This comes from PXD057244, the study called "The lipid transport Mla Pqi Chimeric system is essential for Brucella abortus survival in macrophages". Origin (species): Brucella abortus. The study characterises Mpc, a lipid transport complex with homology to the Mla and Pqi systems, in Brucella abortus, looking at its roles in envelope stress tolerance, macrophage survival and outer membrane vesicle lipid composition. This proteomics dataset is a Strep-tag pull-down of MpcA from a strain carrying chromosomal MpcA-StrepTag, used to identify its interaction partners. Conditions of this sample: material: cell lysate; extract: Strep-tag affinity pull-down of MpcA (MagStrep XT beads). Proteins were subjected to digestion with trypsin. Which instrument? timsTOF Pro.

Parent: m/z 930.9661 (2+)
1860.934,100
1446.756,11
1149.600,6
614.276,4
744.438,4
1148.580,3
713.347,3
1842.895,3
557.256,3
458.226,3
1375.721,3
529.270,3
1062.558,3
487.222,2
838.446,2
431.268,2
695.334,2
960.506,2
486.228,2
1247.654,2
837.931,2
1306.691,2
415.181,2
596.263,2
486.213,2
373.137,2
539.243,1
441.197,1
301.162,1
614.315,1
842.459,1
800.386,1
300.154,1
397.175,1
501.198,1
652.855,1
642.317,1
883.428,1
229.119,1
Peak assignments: b3 300.154 | b4-H2O 397.175 | b4 415.181 | y3 431.268 | a5 458.226 | b5 486.213 | b6-H2O 539.243 | b6 557.256 | b7-H2O 596.263 | b7 614.276 | y12++ 652.855 | b8-H2O 695.334 | b8 713.347 | y6 744.438 | b9 800.386 | y16++ 837.931 | b10-H2O 883.428 | y8 960.506 | y10 1148.580 | y11 1247.654 | y13 1375.721 | y14 1446.756 | p 1860.934
Proposed sequence: ADLDAAGVSTTDEAIRQK - 99%
Modified residues: none | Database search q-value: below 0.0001 | Source protein: DUF1476 domain-containing protein (BruAb1_0856, Q57DR2) | Residues: 75-92 | Protein's organism: Brucella abortus | Neutral mass: 1859.918 Da | Residues whose order the peaks leave open: A1-D2, T11-D12, E13-I15, R16-K18